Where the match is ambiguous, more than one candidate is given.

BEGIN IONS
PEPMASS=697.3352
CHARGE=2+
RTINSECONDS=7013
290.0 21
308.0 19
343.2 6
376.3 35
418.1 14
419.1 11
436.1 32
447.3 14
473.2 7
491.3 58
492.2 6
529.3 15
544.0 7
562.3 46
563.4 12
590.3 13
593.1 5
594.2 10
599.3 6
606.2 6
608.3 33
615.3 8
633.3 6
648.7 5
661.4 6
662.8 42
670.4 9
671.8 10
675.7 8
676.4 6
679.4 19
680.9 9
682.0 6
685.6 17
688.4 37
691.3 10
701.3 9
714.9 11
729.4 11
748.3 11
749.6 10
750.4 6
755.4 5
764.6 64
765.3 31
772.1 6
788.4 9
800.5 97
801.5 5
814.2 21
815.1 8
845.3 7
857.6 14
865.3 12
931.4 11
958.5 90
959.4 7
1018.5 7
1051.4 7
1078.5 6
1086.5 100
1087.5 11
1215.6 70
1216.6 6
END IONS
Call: (tmt)-LWGDSGIQEC(cam)
Est. probability: 99%
Close rivals: -
PTMs: a TMT 6/10/11-plex tag on the N-terminus and carbamidomethylation on C10; Molecular formula: C57[13C]4H93N14[15N]O20S; Precursor error: +0.9 ppm; Explained intensity: 40%; Bond coverage: 8 of 9; Taxon: Homo sapiens; Precursor neutral mass: 1392.656 Da; Peptide ends: one end was not made by the enzyme; Stretches of unproven order: G3-D4
Fragment ions: 1086.5 -> b8, 958.5 -> b7, 1215.6 -> b9, 688.4 -> p-H2O 2+, 436.1 -> y3, 290.0 -> y2-H2O, 308.0 -> y2, 529.3 -> b2, 418.1 -> y3-H2O, 865.3 -> y8, 1087.5 -> b8 13C, 701.3 -> b4, 788.4 -> b5, 959.4 -> b7 13C, 1051.4 -> y9, 845.3 -> b6, 606.2 -> y5, 1216.6 -> b9 13C, 676.4 -> y6-NH3, 343.2 -> b1

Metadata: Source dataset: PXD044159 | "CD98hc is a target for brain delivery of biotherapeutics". In terms of species, the sample is from Homo sapiens. enzyme=trypsin. Peptides were fragmented with CID and the spectra were recorded on Orbitrap Fusion. The fragment scans are low resolution (about ±0.5 m/z).